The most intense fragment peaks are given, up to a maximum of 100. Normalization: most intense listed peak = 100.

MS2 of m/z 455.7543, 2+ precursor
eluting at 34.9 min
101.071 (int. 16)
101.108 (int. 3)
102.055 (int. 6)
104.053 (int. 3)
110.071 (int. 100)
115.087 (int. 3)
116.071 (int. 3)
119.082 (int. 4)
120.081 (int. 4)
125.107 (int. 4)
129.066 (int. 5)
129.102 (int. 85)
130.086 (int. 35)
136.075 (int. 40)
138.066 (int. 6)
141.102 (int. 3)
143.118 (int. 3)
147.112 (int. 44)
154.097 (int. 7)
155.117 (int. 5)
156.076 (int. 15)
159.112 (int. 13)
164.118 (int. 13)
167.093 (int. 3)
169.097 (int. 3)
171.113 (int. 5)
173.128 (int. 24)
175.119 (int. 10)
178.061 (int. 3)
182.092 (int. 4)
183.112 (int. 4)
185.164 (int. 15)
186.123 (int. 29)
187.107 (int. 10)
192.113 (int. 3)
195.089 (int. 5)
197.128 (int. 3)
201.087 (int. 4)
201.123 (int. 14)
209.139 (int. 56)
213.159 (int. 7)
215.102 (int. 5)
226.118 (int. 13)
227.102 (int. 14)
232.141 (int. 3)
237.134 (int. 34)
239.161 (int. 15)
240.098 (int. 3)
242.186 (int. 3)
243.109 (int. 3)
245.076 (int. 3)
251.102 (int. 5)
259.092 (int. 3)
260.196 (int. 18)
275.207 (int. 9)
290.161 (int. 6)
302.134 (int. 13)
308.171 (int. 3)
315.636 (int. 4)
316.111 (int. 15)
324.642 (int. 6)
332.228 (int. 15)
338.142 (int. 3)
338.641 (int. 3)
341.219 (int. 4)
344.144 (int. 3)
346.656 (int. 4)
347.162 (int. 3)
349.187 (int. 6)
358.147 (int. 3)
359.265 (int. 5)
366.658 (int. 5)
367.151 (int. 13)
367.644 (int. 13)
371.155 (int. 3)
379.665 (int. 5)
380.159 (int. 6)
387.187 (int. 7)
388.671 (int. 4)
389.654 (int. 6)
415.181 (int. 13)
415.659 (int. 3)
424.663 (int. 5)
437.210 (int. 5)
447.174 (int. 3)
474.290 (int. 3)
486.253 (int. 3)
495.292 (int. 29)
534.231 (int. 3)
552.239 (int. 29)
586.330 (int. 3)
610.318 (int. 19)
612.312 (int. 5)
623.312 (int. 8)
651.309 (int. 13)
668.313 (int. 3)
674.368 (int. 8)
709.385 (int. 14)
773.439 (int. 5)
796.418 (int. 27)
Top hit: HVAEDVLK
Probability: 0.99
Could also be: none
Intensity explained: 46%; Order not shown by the fragments: none
Peak annotations: 110.071 = imm H, 129.102 = y1-H2O, 209.139 = a2, 147.112 = y1, 130.086 = y1-NH3, 237.134 = b2, 552.239 = b5, 260.196 = y2, 316.111 = AED internal, 415.181 = VAED internal, 651.309 = b6, 623.312 = a6, 674.368 = y6, 290.161 = b3-H2O, 102.055 = imm E, 437.210 = b4, 773.439 = y7, 359.265 = y3, 308.171 = b3, 534.231 = b5-H2O, 344.144 = EDV internal, 101.108 = imm K, 242.186 = y2-H2O, 474.290 = y4

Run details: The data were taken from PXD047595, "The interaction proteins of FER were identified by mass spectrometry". Sample from Arabidopsis thaliana. Conditions of this sample: genotype: FER-GFP transgenic; treatment: FER-GFP pull-down. Proteins were cut into peptides with trypsin. Acquisition: HCD on Q Exactive Plus.